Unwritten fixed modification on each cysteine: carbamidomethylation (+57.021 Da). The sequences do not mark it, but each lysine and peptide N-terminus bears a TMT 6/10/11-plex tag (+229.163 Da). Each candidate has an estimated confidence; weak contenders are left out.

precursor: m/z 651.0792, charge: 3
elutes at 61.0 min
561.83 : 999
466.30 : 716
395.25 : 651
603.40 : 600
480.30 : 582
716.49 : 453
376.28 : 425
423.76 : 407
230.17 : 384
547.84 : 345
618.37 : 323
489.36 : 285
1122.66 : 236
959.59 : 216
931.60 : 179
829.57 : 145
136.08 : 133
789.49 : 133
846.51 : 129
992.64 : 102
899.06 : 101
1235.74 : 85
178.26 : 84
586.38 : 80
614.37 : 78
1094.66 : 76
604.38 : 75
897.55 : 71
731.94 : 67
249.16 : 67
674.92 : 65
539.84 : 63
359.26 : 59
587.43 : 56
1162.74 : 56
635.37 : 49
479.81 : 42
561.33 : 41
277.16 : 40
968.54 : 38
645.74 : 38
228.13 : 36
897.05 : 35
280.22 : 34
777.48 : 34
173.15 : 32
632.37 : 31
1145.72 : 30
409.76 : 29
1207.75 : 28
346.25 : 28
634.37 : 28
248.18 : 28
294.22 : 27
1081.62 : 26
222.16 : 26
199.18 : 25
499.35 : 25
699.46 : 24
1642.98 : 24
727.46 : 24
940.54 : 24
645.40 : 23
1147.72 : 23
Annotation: y1 +K 376.28 | y2 +L 489.36 | y3 +N 603.40 | y4 +I 716.49 | y5 +I 829.57 | y6 +Y 992.64 | y8 +GI 1162.74 | b1 +K 587.43 | b1²⁺ 294.22 | b3 +SD 789.49 | b3²⁺ 395.25 | b4 +G 846.51 | b4²⁺ 423.76 | b5 +I 959.59 | b5²⁺ 480.30 | b6 +Y 1122.66 | b6²⁺ 561.83 | b7 +I 1235.74 | b7²⁺ 618.37 | b8²⁺ +I 674.92 | b9²⁺ +N 731.94 | y3-NH3 586.38 | y4-NH3 699.46 | y8-NH3 1145.72 | a5 931.60 | a6 1094.66 | a7 1207.75 | precursor-NH3³⁺ 645.40 | internal-IN 228.13 | internal-IY-CO 249.16 | internal-IY 277.16 | Y immonium 136.08 | whole tag 230.17 | precursor-NH3³⁺ 13C 645.74
Rank 1: KSDGIYIINLK
Estimated confidence: secure
Mods: only the fixed ones
Chemical formula: C82[13C]12H158N17[15N]3O23
Mass error: +1.8 ppm
Bonds covered: 9 of 10
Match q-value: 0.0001

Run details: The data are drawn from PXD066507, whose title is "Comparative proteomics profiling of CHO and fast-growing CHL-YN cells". The sample is from Cricetulus griseus. The sample: tmt channels: CHO-K1-IgG cells, CHL-YN-IgG cells, lung tissue (triplicates); fraction: 24. Digestion of the proteins employed trypsin. Instrument used: Orbitrap Fusion Lumos. Fragmentation used: HCD.